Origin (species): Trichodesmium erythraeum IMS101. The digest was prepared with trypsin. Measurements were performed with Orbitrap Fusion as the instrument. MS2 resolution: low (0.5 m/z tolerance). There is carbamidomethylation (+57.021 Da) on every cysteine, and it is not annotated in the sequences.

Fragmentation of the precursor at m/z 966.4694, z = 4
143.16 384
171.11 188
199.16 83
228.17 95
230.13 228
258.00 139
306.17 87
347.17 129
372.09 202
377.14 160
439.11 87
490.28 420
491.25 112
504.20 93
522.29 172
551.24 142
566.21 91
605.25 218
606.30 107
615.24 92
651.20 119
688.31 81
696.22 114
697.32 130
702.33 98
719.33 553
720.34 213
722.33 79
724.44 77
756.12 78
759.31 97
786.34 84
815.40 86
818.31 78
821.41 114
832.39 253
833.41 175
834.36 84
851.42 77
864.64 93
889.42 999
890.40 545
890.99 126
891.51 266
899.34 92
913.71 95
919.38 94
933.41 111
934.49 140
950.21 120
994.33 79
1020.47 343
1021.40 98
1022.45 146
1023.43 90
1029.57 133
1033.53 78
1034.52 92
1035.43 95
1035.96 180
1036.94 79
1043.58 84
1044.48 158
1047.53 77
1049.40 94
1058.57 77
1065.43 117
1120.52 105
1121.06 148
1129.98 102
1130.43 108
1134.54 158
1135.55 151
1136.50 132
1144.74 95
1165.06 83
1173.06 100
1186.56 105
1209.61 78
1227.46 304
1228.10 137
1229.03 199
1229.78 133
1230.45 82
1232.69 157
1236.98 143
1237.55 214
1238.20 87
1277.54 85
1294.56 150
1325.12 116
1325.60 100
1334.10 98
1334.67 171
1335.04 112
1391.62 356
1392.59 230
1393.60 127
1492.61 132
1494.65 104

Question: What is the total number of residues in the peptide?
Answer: Number of residues: 36.

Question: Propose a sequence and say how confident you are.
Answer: AVGFEDSDFTKPIIGVANAHSTITPCNMGINDLAMR [99%]

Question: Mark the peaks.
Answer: 143.16 [a2]; 171.11 [b2]; 228.17 [b3]; 306.17 [y2]; 347.17 [a4]; 377.14 [y3]; 490.28 [y4]; 491.25 [y4 isotope]; 504.20 [b5]; 605.25 [y5]; 606.30 [y5 isotope]; 688.31 [b7-H2O]; 702.33 [y6-NH3]; 719.33 [y6]; 720.34 [y6 isotope]; 815.40 [y7-NH3]; 821.41 [b8]; 832.39 [y7]; 833.41 [y7 isotope]; 889.42 [y8]; 890.40 [y8 isotope]; 1020.47 [y9]; 1021.40 [y9 isotope]; 1035.96 [b20++]; 1058.57 [y19++]; 1120.52 [b22-H2O++ or y31+++]; 1134.54 [y10]; 1186.56 [b23++ or b34+++]; 1227.46 [b24-H2O++]; 1229.03 [y23++]; 1277.54 [b12-NH3 or y11-NH3]; 1294.56 [y11 or b12]; 1334.10 [y25++]; 1391.62 [y12]; 1392.59 [y12 isotope]; 1492.61 [y13]

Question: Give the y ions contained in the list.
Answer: y2, y3, y4, y5, y6, y7, y8, y9, y10, y12, y13, y19, y23 and y25.

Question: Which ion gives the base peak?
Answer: You are looking at y8 at m/z 889.42, which corresponds to the last 8 residues (GINDLAMR), charge 1+.